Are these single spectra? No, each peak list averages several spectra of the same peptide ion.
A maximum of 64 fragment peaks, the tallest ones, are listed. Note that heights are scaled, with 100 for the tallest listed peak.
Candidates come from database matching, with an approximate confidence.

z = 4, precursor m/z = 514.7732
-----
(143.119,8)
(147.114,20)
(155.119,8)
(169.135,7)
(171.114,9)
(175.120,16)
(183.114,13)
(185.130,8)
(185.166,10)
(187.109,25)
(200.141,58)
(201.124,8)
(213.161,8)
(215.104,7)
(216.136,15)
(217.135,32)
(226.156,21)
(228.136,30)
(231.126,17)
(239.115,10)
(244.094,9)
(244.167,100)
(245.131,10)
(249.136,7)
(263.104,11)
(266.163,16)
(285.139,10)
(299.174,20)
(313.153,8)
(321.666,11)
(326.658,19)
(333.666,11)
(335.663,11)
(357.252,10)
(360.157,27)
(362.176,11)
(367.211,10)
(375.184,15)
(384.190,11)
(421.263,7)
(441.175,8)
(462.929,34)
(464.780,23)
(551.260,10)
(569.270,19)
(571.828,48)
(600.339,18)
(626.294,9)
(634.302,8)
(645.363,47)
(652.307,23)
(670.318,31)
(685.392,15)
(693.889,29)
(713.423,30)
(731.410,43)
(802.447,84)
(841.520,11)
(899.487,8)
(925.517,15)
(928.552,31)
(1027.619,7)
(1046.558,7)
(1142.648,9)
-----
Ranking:
1) KHTSDTPFDVSKLNELPK (firm)
Monoisotopic mass: 2055.0637 Da | Explained intensity: 72% | Source protein: L-asparaginase 2 (ansB, P00805) | Residues: 218-235 | Protein's organism: Escherichia coli | Order not fixed by the main ion series: K1-H2, S4-D5, N14-E15
Interpreted peaks: y1 (147.114), y2 (244.167), y3 (357.252), y5 (600.339), y6 (713.423), y7 (841.520), y7++ (421.263), y8 (928.552), y8++ (464.780), y9 (1027.619), y10 (1142.648), y10++ (571.828), y11++ (645.363), y12++ (693.889), y12+++ (462.929), b2 (266.163), b3 (367.211), b5 (569.270), b5++ (285.139), b6 (670.318), b6++ (335.663), b7++ (384.190), y2-H2O (226.156), b2-NH3 (249.136), b5-H2O (551.260), b6-H2O (652.307), b6-H2O++ (326.658), b7-H2O++ (375.184), internal VS (187.109), internal LN-CO (200.141), internal DV (215.104), internal SK (216.136), internal PF-CO (217.135), internal LN (228.136), internal HT (239.115), internal NE (244.094), internal PF (245.131), internal FD (263.104), internal PFD (360.157), internal FDV (362.176), internal HTSD (441.175)

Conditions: Taxon: Escherichia coli. Fragmentation was carried out by HCD.